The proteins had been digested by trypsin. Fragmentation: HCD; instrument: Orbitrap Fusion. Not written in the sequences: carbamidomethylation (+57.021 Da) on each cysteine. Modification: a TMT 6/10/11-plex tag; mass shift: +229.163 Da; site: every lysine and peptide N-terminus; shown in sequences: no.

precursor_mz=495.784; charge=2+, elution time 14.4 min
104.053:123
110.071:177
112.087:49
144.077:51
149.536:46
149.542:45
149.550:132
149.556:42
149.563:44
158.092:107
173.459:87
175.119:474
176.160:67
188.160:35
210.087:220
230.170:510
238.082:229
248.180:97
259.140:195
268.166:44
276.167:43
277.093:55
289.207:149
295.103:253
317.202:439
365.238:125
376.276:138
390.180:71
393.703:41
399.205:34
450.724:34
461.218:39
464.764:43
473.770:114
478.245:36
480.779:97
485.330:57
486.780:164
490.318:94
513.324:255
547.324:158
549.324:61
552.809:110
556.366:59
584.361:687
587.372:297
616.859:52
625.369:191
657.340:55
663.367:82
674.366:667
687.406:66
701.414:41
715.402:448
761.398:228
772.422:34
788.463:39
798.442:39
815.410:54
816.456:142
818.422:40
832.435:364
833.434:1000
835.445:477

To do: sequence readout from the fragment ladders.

The precursor at m/z 495.784 with charge 2+ has a neutral mass of 989.553 Da.

y series, reading in from the C-terminus, initial value water plus a proton (19.018):
y1 175.119: +156.101 = R
y2 276.167: +101.048 = T
y4 478.245: +202.078 = tentatively A + M, or D + S, or T + T, order unknown
y6 674.366: +196.121 = tentatively P + V, order unknown
Spacing between the final y ion and MH+: 316.19 = S with the terminal +229.16

Start at 1.007 (a proton) and follow the b series from the N-terminus:
b1 317.202: +316.195 = S with the terminal +229.16
b3 513.324: +196.122 = tentatively P + V, order unknown
b4 584.361: +71.037 = A
b5 715.402: +131.041 = M
b6 816.456: +101.054 = T
From: last b ion; to: whole peptide (MH+ - H2O); difference: 156.09 = R

Partial sequence: S[196.122]AMTR.

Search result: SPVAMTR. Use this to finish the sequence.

196.122: PV, 196.121 by calculation
Total: 989.553 Da calculated, 989.553 Da from the precursor.

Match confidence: 0.99
Peak assignments:
| m/z | ion |
|---|---|
| 104.053 | imm(M) |
| 112.087 | imm(R-NH3) |
| 158.092 | y1-NH3 |
| 175.119 | y1 |
| 230.170 | intact tag |
| 259.140 | y2-NH3 |
| 268.166 | PVA internal |
| 276.167 | y2 |
| 289.207 | a1 |
| 317.202 | b1 |
| 390.180 | y3-NH3 |
| 399.205 | PVAM internal |
| 461.218 | y4-NH3 |
| 478.245 | y4 |
| 485.330 | a3 |
| 486.780 | precursor-H2O++ |
| 513.324 | b3 |
| 556.366 | a4 |
| 584.361 | b4 |
| 657.340 | y6-NH3 |
| 674.366 | y6 |
| 687.406 | a5 |
| 715.402 | b5 |
| 798.442 | b6-H2O |
| 816.456 | b6 |